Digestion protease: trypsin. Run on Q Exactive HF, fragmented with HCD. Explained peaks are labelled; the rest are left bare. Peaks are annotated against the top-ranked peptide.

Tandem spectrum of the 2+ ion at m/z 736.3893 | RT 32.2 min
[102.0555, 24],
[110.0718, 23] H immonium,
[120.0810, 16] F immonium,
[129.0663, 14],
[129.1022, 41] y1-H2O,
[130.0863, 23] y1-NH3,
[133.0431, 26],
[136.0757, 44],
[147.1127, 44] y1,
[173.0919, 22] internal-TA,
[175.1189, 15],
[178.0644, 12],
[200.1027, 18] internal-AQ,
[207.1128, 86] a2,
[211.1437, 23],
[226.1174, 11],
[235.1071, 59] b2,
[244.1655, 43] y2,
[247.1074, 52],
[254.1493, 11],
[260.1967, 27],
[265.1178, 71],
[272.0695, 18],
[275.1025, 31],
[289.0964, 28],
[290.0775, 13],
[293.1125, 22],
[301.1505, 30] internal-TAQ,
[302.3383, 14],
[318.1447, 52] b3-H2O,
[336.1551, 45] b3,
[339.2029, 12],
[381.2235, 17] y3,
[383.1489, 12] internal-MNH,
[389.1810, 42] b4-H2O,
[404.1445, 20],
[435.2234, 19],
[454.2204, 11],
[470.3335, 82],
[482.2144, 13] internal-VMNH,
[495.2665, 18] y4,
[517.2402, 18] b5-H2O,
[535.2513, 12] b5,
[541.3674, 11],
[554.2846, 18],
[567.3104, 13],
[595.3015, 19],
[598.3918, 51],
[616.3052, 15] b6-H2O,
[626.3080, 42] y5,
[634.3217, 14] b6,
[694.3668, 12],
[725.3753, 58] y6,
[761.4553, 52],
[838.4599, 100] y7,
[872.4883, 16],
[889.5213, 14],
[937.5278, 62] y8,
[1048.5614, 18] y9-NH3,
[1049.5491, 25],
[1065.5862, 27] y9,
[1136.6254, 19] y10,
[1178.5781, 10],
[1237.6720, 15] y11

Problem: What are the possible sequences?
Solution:
1) SFTAQVIVMNHPK [99%]